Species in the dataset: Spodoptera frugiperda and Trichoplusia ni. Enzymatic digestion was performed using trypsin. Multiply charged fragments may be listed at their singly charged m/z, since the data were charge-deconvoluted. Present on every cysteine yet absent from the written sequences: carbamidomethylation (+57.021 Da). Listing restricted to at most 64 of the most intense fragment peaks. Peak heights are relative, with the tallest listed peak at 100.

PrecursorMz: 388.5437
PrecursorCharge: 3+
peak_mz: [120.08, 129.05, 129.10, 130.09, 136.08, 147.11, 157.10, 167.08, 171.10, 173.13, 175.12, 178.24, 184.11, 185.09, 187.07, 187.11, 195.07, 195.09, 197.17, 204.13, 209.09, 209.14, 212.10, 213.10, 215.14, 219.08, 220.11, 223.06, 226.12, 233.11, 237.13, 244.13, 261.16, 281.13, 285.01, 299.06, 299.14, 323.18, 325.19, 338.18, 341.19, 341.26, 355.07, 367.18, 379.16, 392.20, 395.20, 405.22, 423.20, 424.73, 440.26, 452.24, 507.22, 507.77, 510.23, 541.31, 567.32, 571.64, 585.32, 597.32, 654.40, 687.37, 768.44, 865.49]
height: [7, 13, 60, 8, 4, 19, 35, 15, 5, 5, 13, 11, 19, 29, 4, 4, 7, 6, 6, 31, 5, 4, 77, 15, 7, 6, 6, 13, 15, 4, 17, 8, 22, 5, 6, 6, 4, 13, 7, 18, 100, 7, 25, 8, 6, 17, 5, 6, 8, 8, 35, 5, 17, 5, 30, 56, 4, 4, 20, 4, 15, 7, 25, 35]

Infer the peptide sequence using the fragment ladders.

The precursor at m/z 388.5437 with charge 3+ has a neutral mass of 1162.609 Da.

Starting from water plus a proton (19.018), the y series reads from the C-terminus:
y1 147.11: +128.09 = K
y2 204.13: +57.02 = G
y3 341.19: +137.06 = H
y4 440.26: +99.07 = V
y5 541.31: +101.05 = T
y6 654.40: +113.09 = L/I
y7 768.44: +114.04 = N
y8 865.49: +97.05 = P
Whole peptide (MH+) minus the last y ion: 298.13 = a gap of unknown composition

Series: b; read from: N-terminus; start: a proton (1.007):
b2 185.09: +184.08 = a gap that fits P + S (order open)
b3 299.14: +114.05 = N
b5 510.23: +211.09 = a gap that fits N + P (order open)

That gives [gap 184.08]NPNLTVHGK; these steps do not settle the rest. Read L as L or I.

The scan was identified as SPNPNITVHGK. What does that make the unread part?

184.08 Da is SP, whose residues add up to 184.085.
Peptide mass: 1162.609 Da (calculated).

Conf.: high, 98%
Assignments: [(147.11, "y1"), (204.13, "y2"), (341.19, "y3"), (171.10, "y3++"), (440.26, "y4"), (541.31, "y5"), (654.40, "y6"), (768.44, "y7"), (865.49, "y8"), (185.09, "b2"), (299.14, "b3"), (510.23, "b5"), (129.10, "y1-H2O"), (130.09, "y1-NH3"), (187.11, "y2-NH3"), (323.18, "y3-H2O"), (424.73, "y8-NH3++"), (167.08, "b2-H2O"), (281.13, "b3-H2O"), (379.16, "b4-NH3"), (157.10, "a2"), (184.11, "internal PN-CO"), (195.09, "internal HG"), (209.14, "internal VH-CO"), (212.10, "internal PN"), (215.14, "internal IT"), (237.13, "internal VH"), (325.19, "internal PNI"), (338.18, "internal TVH"), (395.20, "internal TVHG"), (423.20, "internal PNPN")]